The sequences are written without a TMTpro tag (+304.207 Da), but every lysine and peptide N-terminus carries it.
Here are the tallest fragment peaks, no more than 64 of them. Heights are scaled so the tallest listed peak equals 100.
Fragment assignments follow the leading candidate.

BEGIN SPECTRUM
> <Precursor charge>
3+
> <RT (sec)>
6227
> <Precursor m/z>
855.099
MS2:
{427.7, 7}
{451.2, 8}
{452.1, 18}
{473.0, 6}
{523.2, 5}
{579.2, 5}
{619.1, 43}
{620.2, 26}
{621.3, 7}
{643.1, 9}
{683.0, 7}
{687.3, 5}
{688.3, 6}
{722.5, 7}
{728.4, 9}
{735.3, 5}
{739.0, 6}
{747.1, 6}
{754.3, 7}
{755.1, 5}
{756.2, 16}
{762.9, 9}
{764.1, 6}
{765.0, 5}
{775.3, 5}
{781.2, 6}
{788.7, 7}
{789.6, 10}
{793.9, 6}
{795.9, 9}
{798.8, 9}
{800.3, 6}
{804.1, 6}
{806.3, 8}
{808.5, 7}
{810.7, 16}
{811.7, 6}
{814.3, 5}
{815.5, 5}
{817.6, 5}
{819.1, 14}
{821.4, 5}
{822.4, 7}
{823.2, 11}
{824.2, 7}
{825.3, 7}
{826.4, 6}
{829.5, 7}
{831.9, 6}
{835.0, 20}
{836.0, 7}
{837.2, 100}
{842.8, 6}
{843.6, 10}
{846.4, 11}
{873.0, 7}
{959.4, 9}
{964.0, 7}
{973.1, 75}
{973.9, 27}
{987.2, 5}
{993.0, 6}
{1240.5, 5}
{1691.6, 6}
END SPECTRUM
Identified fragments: 619.1 y6, 775.3 y8, 452.1 b1, 789.6 b14(2+), 846.4 b15(2+), 973.1 b18(2+), 964.0 b18-H2O(2+), 837.2 b15-H2O(2+) or y18-H2O(2+)
Possible peptides:
1) FPPLGGGGGIGYEANPGVPPATM[+15.9949]S: 0.55
2) none of these: 0.45

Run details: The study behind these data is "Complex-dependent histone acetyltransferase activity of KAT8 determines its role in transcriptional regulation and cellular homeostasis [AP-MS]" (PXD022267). The origin of the sample is Homo sapiens. Sample conditions: strain: THP-1; material: cells, anti-FLAG immunoprecipitate; treatment: anti-FLAG pull-down; mixed bait: parental, FLAG-KANSL2, FLAG-KANSL3, FLAG-KAT8. Digestion protease: trypsin. Setup: Orbitrap Fusion Lumos, CID. Low-resolution MS/MS; allow 0.5 m/z on fragment masses.